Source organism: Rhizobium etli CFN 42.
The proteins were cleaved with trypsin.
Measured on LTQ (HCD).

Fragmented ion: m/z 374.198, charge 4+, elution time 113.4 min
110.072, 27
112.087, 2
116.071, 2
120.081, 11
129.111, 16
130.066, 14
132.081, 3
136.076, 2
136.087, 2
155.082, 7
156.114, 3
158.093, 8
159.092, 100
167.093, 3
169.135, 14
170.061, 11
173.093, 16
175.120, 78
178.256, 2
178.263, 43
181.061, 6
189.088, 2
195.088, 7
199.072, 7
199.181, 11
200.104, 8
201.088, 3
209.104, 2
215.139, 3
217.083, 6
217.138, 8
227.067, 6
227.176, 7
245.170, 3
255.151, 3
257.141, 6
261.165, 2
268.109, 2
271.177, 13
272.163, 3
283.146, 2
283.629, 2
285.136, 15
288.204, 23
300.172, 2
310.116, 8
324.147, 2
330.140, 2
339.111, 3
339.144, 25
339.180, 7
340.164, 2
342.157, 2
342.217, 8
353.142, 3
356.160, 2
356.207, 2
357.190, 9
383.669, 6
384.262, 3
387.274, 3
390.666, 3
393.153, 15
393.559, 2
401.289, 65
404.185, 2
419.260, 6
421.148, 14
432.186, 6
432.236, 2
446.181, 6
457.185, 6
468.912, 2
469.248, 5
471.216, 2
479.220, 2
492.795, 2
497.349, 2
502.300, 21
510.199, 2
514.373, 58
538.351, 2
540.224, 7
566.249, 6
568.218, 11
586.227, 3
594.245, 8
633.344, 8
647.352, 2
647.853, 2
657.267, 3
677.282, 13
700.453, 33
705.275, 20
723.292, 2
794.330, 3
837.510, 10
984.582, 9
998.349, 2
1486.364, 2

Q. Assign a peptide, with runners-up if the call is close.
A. AEDGHFHWLLIR
Confidence in the match: 99%

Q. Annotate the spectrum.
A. 175.120: y1; 288.204: y2; 401.289: y3; 514.373: y4; 700.453: y5; 837.510: y6; 419.260: y6++; 984.582: y7; 492.795: y7++; 393.559: y9+++; 647.352: y10++; 201.088: b2; 510.199: b5; 657.267: b6; 794.330: b7; 158.093: y1-NH3; 271.177: y2-NH3; 384.262: y3-NH3; 497.349: y4-NH3; 342.217: y5-NH3++; 173.093: a2; 167.093: internal GH-CO; 195.088: internal GH; 199.181: internal LL-CO; 227.176: internal LL; 257.141: internal HF-CO; 285.136: internal HF; 300.172: internal WL; 310.116: internal DGH; 324.147: internal HW; 342.157: internal GHF; 457.185: internal DGHF; 471.216: internal FHW; 479.220: internal GHFH; 110.072: imm(H); 112.087: imm(R-NH3); 120.081: imm(F); 159.092: imm(W); 647.853: y10++ 13C

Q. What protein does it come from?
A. Sensory box/GGDEF family protein (RHE_CH00976, Q2KBJ9), residues 487 to 498.